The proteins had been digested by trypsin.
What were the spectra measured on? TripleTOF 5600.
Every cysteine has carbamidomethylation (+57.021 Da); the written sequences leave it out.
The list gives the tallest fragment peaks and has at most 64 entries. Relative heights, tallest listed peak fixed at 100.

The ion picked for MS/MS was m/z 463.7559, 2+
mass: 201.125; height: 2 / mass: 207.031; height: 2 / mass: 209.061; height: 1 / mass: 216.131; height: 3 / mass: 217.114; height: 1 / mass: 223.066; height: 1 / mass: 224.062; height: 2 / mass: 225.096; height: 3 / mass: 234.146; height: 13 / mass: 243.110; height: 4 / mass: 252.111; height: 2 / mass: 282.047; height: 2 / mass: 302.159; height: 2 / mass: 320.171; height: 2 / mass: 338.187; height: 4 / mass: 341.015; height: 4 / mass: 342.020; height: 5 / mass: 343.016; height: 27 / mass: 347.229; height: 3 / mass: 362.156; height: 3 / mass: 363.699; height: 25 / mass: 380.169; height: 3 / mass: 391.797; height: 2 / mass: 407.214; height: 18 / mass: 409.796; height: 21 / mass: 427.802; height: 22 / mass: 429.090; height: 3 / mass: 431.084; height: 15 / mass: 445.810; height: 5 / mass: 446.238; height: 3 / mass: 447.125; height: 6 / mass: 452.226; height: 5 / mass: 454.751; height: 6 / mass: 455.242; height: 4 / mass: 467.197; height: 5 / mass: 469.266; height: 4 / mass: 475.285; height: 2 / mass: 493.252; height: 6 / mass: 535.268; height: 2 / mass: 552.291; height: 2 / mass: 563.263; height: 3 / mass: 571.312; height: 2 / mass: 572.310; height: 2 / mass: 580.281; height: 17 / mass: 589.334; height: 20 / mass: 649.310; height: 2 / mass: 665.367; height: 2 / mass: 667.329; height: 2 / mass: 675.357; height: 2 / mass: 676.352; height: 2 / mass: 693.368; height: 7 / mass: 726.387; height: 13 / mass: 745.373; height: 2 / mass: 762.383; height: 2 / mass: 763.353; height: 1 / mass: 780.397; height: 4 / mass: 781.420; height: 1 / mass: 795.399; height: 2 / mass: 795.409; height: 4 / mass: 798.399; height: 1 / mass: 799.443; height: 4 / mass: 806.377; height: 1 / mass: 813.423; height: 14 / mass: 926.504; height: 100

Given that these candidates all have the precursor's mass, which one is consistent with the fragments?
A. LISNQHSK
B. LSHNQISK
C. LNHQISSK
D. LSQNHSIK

B - LSHNQISK. Per candidate, the matched b and y ions number 5 for A, 14 for B, 6 for C and 8 for D.

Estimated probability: 0.99
Assigned peaks:
* 926.504 = precursor
* 363.699 = y6^2
* 589.334 = y5
* 407.214 = y7^2
* 580.281 = b5
* 813.423 = y7
* 234.146 = y2
* 726.387 = y6
* 693.368 = b6
* 454.751 = precursor-18^2
* 493.252 = int(HNQI)
* 467.197 = int(SHNQ)
* 452.226 = b4
* 780.397 = b7
* 338.187 = b3
* 795.409 = y7-18
* 455.242 = precursor-17^2
* 563.263 = b5-17
* 347.229 = y3
* 380.169 = int(HNQ)
* 216.131 = y2-18
* 762.383 = b7-18
* 320.171 = b3-18
* 675.357 = b6-18
* 676.352 = b6-17
* 475.285 = y4
* 572.310 = y5-17
* 552.291 = a5
* 201.125 = b2
* 571.312 = y5-18